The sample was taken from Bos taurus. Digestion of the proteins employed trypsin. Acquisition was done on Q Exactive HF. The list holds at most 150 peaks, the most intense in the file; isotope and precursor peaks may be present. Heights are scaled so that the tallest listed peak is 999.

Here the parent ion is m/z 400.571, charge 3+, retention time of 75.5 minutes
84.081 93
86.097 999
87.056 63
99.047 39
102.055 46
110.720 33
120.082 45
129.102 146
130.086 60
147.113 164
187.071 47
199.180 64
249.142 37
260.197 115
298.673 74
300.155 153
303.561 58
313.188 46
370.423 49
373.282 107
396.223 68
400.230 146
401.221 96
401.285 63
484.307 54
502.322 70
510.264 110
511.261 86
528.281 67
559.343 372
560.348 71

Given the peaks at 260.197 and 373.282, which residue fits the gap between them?
The two peaks differ by 113.085; this matches leucine or isoleucine (L/I), residue mass 113.084.

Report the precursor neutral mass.
That works out to 1198.691 Da: (m/z − 1.00728) × 3.

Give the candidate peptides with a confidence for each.
QALTNIGEILK
ID confidence: confident, 99%

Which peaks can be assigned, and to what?
y1+ +K = 147.113, y2+ +L = 260.197, y3+ +I = 373.282, y4+ +E = 502.322, y5+ +G = 559.343, b3+ +QAL = 313.188, b5+ +TN = 528.281, y1-H2O+ = 129.102, y1-NH3+ = 130.086, y4-H2O+ = 484.307, b4-H2O+ = 396.223, b5-H2O+ = 510.264, internal GE = 187.071, internal IGE = 300.155, Imm-K-NH3 = 84.081, Imm-L/I = 86.097, Imm-N = 87.056, Imm-E = 102.055, y5+ iso1 = 560.348

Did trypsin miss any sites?
No site was missed.

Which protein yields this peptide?
2-iminobutanoate/2-iminopropanoate deaminase (RIDA, Q3T114), residues 57 to 67.

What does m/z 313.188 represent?
At m/z 313.188: b3+, corresponding to the first 3 residues (QAL), charge 1+.